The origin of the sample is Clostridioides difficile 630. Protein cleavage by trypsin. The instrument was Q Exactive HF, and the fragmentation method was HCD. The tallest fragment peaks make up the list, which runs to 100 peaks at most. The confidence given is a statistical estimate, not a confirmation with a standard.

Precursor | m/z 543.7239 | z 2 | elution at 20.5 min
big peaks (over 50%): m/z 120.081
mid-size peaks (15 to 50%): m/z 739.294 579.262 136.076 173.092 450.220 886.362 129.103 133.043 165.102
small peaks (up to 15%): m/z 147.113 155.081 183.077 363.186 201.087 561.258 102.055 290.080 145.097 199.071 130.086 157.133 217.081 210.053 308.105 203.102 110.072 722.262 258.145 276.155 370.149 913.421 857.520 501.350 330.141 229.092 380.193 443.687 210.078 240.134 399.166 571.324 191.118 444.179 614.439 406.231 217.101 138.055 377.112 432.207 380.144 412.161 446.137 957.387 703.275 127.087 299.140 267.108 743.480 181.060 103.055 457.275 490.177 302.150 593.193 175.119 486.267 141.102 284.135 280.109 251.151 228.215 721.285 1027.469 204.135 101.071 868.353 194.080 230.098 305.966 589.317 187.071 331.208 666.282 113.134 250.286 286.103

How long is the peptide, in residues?
The peptide has 9 residues.

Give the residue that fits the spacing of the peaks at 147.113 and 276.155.
Subtraction gives 129.042, which matches the residue mass of glutamate (E) (129.043).

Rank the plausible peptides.
EAFC[Carbamidomethyl]ESSEK - very high, 99%

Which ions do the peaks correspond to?
102.055: a1, 120.081: imm(F), 129.103: y1-H2O, 130.086: y1-NH3, 133.043: imm(C(cam)), 147.113: y1, 173.092: a2, 183.077: b2-H2O, 199.071: internal ES-H2O, 201.087: b2, 217.081: internal ES, 217.101: y4-NH3++, 258.145: y2-H2O, 276.155: y2, 280.109: internal FC[Carbamidomethyl]-CO, 290.080: internal C[Carbamidomethyl]E, 308.105: internal FC[Carbamidomethyl], 330.141: b3-H2O, 363.186: y3, 370.149: y6++, 377.112: internal C[Carbamidomethyl]ES, 432.207: y4-H2O, 443.687: y7++, 450.220: y4, 490.177: b4-H2O, 579.262: y5, 721.285: y6-H2O, 722.262: y6-NH3, 739.294: y6, 868.353: y7-H2O, 886.362: y7
Likely co-fragmented peptide: TENEIVVRK (2+), giving 501.350: y4, 614.439: y5, 743.480: y6, 857.520: y7